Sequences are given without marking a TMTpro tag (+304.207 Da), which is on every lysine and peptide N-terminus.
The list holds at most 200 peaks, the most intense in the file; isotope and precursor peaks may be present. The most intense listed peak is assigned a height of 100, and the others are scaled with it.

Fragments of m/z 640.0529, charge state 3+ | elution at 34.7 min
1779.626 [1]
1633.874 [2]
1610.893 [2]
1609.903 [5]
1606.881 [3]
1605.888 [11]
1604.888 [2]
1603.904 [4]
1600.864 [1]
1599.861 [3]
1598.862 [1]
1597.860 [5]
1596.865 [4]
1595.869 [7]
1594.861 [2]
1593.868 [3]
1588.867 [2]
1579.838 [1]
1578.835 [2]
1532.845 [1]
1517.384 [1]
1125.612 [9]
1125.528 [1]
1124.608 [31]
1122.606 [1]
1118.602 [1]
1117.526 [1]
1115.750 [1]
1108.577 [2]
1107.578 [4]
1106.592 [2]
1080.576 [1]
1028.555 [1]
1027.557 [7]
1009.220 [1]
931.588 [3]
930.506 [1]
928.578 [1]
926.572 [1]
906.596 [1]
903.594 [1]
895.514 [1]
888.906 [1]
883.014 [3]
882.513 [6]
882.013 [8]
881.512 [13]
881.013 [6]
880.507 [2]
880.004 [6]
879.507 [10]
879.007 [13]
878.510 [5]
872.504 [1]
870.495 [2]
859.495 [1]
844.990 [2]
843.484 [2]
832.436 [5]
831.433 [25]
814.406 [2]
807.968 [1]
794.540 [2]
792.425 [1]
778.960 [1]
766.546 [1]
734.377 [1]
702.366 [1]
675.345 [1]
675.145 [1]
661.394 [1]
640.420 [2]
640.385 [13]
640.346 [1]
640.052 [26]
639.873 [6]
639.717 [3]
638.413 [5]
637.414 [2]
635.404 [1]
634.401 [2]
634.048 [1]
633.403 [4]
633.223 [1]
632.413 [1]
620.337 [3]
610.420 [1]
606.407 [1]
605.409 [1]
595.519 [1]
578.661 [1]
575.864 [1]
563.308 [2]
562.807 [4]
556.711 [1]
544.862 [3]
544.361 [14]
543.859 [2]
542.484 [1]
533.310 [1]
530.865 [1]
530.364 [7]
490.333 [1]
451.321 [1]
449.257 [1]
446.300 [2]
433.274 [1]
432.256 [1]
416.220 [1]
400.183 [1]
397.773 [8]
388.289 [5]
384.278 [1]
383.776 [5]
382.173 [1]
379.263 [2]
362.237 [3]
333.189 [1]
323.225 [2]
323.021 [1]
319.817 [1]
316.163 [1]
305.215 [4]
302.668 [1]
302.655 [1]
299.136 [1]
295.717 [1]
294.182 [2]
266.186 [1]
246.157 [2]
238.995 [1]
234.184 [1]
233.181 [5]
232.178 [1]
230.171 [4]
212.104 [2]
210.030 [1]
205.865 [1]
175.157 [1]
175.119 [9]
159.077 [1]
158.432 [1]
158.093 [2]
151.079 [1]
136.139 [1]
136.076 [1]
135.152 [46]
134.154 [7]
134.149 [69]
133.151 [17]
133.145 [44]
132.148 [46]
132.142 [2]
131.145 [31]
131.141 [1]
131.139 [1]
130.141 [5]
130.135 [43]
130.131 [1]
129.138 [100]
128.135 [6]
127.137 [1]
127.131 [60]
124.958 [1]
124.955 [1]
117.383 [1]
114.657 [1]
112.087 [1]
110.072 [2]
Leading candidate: GKPPVPNSTVSAR [99%]
Chemical formula: C72[13C]14H146N20[15N]4O24
Theoretical neutral mass: 1917.1293 Da
Mass error: +3.9 ppm
Share of listed intensity explained: 73%
Backbone bonds with an ion: 12 of 12
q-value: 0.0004
From protein: Treacle protein (Tcof1, O08784)
Stretches of unproven order: none
Annotated peaks: 175.119 = y1, 246.157 = y2, 333.189 = y3, 432.256 = y4, 533.310 = y5, 620.337 = y6, 734.377 = y7, 831.433 = y8, 416.220 = y8++, 930.506 = y9, 1027.557 = y10, 1124.608 = y11, 562.807 = y11++, 778.960 = y12++, 362.237 = b1, 794.540 = b2, 397.773 = b2++, 446.300 = b3++, 544.361 = b5++, 158.093 = y1-NH3, 316.163 = y3-NH3, 814.406 = y8-NH3, 1106.592 = y11-H2O, 1107.578 = y11-NH3, 766.546 = a2, 634.048 = precursor-H2O+++, 640.052 = precursor+++, 159.077 = SA internal, 212.104 = PN internal, 294.182 = PPV internal, 299.136 = PNS internal, 400.183 = PNST internal, 530.364 = KP internal, 112.087 = immonium R-NH3, 305.215 = whole tag, 127.131 = reporter, 127.137 = reporter, 128.135 = reporter, 129.138 = reporter, 130.131 = reporter, 130.135 = reporter, 130.141 = reporter, 131.139 = reporter, 131.141 = reporter, 131.145 = reporter, 132.142 = reporter, 132.148 = reporter, 133.145 = reporter, 133.151 = reporter, 134.149 = reporter, 134.154 = reporter, 135.152 = reporter, 544.862 = b5++ iso1, 563.308 = y11++ iso1, 640.385 = precursor+++ iso1, 832.436 = y8 iso1, 1028.555 = y10 iso1, 1108.577 = y11-NH3 iso1, 1125.612 = y11 iso1

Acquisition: Species sampled: Mus musculus. The sample: material: whole brain. The peptides come from proteins digested with trypsin. Acquisition details: instrument Q Exactive HF-X, fragmentation HCD.